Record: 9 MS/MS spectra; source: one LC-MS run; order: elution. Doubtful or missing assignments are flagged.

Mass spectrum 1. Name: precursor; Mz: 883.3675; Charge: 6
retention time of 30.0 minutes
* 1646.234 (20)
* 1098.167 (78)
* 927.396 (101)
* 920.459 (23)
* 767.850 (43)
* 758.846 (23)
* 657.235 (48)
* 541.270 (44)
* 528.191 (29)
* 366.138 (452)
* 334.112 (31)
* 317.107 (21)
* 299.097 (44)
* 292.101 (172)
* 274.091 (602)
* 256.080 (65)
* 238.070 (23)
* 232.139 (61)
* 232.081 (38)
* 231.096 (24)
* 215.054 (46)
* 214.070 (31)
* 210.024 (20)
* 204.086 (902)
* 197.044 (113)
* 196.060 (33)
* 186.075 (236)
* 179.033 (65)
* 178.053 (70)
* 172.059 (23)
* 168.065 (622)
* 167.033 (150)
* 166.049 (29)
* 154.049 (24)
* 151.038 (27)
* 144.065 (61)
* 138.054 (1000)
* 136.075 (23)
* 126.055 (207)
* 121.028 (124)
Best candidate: unknown

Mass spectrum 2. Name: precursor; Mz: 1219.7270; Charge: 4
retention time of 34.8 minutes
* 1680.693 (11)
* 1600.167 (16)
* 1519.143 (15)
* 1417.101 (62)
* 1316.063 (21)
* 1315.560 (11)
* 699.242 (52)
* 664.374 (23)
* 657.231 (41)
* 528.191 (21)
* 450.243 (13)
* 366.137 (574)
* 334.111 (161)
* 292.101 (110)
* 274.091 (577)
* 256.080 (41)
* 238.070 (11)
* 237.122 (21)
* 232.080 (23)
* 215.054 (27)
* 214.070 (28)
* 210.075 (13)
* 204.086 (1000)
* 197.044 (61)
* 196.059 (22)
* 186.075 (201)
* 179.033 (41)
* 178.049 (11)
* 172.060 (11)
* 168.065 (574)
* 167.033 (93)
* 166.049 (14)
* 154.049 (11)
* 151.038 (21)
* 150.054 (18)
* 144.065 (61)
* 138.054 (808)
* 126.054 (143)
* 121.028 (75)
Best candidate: not identified

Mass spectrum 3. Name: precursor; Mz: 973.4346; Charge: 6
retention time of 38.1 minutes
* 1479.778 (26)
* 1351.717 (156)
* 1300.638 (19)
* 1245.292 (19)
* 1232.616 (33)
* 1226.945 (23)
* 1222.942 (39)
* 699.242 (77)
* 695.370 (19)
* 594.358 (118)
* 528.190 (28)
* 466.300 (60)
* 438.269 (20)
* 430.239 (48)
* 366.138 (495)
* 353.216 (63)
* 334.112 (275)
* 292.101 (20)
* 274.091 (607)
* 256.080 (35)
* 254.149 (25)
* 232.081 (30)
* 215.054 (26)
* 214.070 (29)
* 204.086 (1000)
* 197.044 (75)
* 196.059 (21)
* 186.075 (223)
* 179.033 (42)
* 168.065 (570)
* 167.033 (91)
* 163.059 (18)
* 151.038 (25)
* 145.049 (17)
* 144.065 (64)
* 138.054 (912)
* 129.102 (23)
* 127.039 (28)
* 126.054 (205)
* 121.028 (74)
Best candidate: no confident match

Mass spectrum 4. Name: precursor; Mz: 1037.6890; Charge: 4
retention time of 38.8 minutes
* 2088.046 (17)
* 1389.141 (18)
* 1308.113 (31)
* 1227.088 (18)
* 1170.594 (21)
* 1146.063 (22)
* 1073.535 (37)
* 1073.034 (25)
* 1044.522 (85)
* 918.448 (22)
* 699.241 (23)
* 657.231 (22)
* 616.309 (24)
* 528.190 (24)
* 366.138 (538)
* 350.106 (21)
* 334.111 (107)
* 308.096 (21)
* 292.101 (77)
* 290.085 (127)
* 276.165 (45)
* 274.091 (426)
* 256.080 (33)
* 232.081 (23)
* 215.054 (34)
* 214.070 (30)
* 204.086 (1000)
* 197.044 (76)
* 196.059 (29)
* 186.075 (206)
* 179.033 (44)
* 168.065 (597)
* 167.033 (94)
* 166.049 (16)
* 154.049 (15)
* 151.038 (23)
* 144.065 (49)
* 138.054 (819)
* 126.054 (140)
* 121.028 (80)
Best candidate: KVC(+57.02)LDC(+57.02)PLLAPLNDTR carrying about 2262 Da of N-glycan of unsettled composition, taking the precursor as the M+1 isotope peak [0.90]
Matched peaks: HexNAc fragment oxonium (138.054); HexNAc fragment oxonium (144.065); HexNAc-2H2O oxonium (168.065); HexNAc-H2O oxonium (186.075); HexNAc oxonium (204.086); NeuAc-H2O oxonium (274.091); y2 (276.165); NeuGc-H2O oxonium (290.085); NeuAc oxonium (292.101); NeuGc oxonium (308.096); HexHexNAc oxonium (366.138); Hex2HexNAc oxonium (528.190); b5 (616.309); HexHexNAcNeuAc oxonium (657.231); Y1 2+ (1044.522); Y2 2+ (1146.063); b10 (1170.594); Y3 2+ (1227.088); Y4 2+ (1308.113); Y5 2+ (1389.141); Y1 (2088.046)

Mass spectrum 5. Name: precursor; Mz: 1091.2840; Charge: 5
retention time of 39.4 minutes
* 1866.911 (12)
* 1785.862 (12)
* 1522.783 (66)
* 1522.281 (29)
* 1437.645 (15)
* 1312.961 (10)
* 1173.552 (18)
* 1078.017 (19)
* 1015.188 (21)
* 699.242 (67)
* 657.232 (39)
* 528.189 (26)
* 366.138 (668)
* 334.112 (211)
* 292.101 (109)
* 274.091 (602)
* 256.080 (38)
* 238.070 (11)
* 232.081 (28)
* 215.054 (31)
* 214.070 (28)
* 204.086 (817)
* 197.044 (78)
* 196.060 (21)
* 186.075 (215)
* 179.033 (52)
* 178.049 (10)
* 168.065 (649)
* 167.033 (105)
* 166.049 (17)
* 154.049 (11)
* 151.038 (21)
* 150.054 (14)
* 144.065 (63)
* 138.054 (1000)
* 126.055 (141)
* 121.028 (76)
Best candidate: no reliable match

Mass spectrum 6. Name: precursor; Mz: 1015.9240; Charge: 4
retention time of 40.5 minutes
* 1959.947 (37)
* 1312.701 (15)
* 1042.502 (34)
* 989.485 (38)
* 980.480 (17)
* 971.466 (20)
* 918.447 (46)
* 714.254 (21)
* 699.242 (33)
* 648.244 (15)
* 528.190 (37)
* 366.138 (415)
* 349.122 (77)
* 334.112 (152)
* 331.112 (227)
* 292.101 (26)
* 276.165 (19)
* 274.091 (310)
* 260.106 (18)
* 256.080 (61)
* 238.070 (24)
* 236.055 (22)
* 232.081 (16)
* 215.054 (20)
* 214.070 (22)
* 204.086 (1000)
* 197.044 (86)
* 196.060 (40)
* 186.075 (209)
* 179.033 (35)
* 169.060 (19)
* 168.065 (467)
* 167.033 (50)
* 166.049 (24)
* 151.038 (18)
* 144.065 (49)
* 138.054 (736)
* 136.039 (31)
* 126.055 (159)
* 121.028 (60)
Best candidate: not identified

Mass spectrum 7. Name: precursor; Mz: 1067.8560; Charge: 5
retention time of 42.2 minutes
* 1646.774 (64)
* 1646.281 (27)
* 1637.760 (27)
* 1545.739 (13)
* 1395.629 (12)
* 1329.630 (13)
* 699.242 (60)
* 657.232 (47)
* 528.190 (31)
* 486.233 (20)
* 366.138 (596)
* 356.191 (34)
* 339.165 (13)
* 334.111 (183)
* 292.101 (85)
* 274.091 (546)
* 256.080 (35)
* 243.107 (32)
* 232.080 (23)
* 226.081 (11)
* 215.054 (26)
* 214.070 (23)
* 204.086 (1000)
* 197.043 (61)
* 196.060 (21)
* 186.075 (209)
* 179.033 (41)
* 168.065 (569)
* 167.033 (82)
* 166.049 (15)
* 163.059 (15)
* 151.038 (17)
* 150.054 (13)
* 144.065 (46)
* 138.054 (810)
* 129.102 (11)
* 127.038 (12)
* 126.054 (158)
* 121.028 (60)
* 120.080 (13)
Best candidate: none found

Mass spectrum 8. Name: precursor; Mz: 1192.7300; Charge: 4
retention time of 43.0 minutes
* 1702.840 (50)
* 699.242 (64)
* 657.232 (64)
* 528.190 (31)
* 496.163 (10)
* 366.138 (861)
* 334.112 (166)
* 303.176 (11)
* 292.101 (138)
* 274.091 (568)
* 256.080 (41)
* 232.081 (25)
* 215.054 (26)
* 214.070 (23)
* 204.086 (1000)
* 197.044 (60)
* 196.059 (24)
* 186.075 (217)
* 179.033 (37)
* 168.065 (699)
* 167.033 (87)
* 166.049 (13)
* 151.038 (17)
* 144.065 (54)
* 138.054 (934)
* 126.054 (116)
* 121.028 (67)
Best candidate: no confident match

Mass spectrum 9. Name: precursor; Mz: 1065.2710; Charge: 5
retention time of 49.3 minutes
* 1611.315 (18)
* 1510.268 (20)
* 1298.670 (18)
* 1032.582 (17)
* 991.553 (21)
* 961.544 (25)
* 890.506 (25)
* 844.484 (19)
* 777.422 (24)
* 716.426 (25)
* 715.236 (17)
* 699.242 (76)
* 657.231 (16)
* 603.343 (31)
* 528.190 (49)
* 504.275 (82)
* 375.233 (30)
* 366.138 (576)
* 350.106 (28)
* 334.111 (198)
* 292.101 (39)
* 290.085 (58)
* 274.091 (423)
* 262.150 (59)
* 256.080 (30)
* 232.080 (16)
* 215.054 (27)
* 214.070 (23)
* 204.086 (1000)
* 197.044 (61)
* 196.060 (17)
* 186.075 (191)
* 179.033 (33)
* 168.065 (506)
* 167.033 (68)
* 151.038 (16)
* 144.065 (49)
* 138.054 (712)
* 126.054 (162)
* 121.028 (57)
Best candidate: unknown

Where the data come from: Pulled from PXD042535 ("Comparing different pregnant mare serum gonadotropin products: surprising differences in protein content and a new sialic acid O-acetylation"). Organism: Equus caballus. Experimental condition: material: pregnant mare serum gonadotropin product; product: company A. Digestion: trypsin. The data come from Q Exactive.